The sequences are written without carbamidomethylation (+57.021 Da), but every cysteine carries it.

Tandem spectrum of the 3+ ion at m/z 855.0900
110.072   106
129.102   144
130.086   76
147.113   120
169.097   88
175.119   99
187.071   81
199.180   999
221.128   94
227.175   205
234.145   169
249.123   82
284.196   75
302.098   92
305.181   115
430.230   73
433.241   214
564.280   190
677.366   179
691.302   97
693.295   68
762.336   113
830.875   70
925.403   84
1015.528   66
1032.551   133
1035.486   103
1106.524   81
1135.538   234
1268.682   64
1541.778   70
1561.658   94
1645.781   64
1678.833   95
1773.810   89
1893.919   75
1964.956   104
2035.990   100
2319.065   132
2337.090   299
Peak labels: H immonium 110.072, y1-H2O 129.102, y1-NH3 130.086, y1 147.113, GE internal 187.071, a2 199.180, b2 227.175, y2 234.145, b3 284.196, GED internal 302.098, y3 305.181, y5 433.241, y6 564.280, y7 677.366, y10-NH3 1015.528, y10 1032.551, y12 1268.682, y15 1541.778, y16 1678.833, y18 1893.919, y19 1964.956, y20 2035.990, y23-H2O 2319.065, y23 2337.090
ID: LIGEDAANTHTGDHVQQVLMGAASK
Estimated confidence: very high, 99%
Modified residues: none
Monoisotopic mass: 2562.2496 Da
Precursor error: -0.6 ppm
Cleavages seen: 15 of 24
Order not shown by the fragments: E4-D5, N8-T9, T11-D13, H14-V15, Q16-V18, G21-A22

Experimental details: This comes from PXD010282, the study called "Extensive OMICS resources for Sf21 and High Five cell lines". Species in the dataset: Spodoptera frugiperda and Trichoplusia ni. Sample conditions: strain: Sf21; material: cells; extract: tryptic peptides, high pH reversed-phase prefractionated; method: MaxQuant Andromeda peak list, HCD FTMS. The proteins had been digested by trypsin. Fragments with a clear isotope pattern were recalculated as singly charged ions.